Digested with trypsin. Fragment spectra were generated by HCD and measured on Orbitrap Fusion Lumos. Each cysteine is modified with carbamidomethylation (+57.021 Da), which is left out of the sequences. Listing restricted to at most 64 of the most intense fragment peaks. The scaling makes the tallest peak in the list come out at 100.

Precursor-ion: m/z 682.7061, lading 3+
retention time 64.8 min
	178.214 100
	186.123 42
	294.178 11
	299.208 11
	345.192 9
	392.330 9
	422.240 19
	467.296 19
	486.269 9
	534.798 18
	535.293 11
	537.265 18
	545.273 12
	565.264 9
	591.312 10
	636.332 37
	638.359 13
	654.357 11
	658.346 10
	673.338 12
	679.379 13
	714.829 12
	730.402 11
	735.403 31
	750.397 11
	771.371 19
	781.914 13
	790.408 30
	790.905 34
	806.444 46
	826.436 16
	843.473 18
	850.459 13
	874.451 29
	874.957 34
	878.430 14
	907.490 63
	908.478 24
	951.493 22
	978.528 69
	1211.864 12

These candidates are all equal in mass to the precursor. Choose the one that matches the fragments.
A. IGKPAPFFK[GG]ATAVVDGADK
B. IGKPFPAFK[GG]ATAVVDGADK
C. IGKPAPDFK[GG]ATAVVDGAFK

The peptide is IGKPAPDFK[GG]ATAVVDGAFK (C). How many b and y ions does each candidate match? 4 for A, 2 for B and 15 for C.

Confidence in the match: 0.99
What each peak is:
294.18  y2
422.24  y4
537.27  y5
636.33  y6
735.40  y7
806.44  y8
907.49  y9
978.53  y10
790.41  y14++
874.45  y16++
299.21  b3
467.30  b5
679.38  b7
826.44  b8
534.80  b9++
186.12  internal GK
486.27  internal K[GG]ATA
790.91  y14++ isotope
874.96  y16++ isotope